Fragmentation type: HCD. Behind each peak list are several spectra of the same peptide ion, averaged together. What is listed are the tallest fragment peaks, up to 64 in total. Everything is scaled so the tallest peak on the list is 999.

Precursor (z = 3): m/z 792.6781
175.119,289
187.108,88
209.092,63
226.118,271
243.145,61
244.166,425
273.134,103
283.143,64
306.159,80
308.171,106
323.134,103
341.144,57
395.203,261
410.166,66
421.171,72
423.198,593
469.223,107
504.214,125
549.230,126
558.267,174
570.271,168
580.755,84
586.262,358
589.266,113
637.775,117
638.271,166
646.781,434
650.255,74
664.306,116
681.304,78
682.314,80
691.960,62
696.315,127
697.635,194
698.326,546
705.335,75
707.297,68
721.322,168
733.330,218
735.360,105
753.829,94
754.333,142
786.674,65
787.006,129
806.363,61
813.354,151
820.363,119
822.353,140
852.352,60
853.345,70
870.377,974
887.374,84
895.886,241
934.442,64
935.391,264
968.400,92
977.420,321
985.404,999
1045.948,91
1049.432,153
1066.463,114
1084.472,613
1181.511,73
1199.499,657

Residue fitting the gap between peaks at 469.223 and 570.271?
The match is threonine (T): gap 101.048, residue mass 101.048.

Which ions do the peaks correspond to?
175.119: y1 +R
306.159: y2 +M
469.223: y3 +Y
570.271: y4 +T
698.326: y5 +Q
813.354: y6 +D
870.377: y7 +G
985.404: y8 +D
1084.472: y9 +V
1199.499: y10 +D
664.306: y11++ +K
721.322: y12++ +N
822.353: y14++ +SD
895.886: y15++ +F
977.420: y16++ +Y
1045.948: y17++ +H
697.635: y17+++
754.333: y19+++ +GL
423.198: b4
586.262: b5 +Y
733.330: b6 +F
820.363: b7 +S
935.391: b8 +D
1049.432: b9 +N
589.266: b10++ +K
646.781: b11++ +D
696.315: b12++ +V
753.829: b13++ +D
681.304: y5-NH3
853.345: y7-NH3
1066.463: y9-H2O
887.374: y15-NH3++
580.755: b10-NH3++
637.775: b11-H2O++
638.271: b11-NH3++
395.203: a4
558.267: a5
705.335: a6
786.674: precursor-H2O+++
787.006: precursor-NH3+++
243.145: int(NK)
308.171: int(GLH)

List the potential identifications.
1. DGLHYFSDNKDVDGDQTYMR (0.99)